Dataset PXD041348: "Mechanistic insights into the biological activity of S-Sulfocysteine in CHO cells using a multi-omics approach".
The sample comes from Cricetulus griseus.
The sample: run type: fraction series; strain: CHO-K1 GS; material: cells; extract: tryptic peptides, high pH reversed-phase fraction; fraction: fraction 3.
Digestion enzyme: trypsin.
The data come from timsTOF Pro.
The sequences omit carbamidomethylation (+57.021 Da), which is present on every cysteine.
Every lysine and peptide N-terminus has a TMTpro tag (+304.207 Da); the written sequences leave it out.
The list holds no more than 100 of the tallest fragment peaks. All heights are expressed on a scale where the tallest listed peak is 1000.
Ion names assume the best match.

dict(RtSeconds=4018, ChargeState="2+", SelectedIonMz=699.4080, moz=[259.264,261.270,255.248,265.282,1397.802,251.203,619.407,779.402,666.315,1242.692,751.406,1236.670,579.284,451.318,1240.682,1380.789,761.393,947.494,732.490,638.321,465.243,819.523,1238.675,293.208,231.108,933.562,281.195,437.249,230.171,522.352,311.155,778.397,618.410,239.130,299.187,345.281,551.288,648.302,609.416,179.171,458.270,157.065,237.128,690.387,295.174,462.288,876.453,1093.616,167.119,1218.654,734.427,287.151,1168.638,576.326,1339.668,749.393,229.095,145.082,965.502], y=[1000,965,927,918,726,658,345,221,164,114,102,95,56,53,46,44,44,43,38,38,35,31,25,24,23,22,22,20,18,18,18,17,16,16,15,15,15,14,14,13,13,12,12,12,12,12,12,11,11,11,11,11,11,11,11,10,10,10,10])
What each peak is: a(1) at 437.249 | y(1) at 451.318 | b(1) at 465.243 | y(2) at 522.352 | a(2) at 551.288 | b(2) at 579.284 | y(3) at 619.407 | a(3) at 638.321 | b(3)-H2O at 648.302 | b(3) at 666.315 | y(4) at 732.490 | a(4) at 751.406 | b(4)-H2O at 761.393 | b(4) at 779.402 | y(5) at 819.523 | b(5) at 876.453 | y(6) at 933.562 | b(6) at 947.494 | precursor at 1397.802
Ranked matches:
* CNSLPAK [99%]
Modifications: only the fixed ones; Molecular formula: C48[13C]14H106N12[15N]4O17S; Cleavages seen: 6 of 6; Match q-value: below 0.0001; Residues whose order the peaks leave open: none